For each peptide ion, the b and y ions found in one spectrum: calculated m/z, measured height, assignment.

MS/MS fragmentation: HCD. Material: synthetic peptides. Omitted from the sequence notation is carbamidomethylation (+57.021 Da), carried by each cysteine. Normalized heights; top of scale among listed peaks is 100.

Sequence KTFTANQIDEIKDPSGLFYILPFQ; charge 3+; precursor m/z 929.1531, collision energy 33
147.076 26 y1
230.150 1 b2
294.145 28 y2
377.218 2 b3
391.198 100 y3
478.266 1 b4
504.282 14 y4
549.303 4 b5
663.346 2 b6
752.886 2 b13++
791.405 3 b7
873.439 2 b16++
904.489 4 b8
929.981 7 b17++
1003.515 9 b18++
1019.516 3 b9
1085.047 7 b19++
1141.589 5 b20++
1148.558 3 b10
1198.131 2 b21++
1261.642 3 b11

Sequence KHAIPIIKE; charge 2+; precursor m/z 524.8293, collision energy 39
148.060 10 y1
266.161 33 b2
274.171 15 b5++
276.155 100 y2
330.713 5 b6++
337.198 18 b3
389.239 23 y3
450.282 43 b4
460.782 10 y8++
547.335 12 b5
599.376 38 y5
660.419 35 b6
712.460 5 y6
773.503 10 b7
783.497 5 y7
920.556 5 y8

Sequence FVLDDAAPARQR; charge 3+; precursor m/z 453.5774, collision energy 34
175.119 15 y1
247.144 12 b2
303.178 2 y2
314.188 9 y5++
349.706 5 y6++
385.225 57 y7++
442.738 43 y8++
500.252 30 y9++
530.316 2 y4
556.794 100 y10++
606.328 17 y11++
627.369 8 y5
698.406 1 y6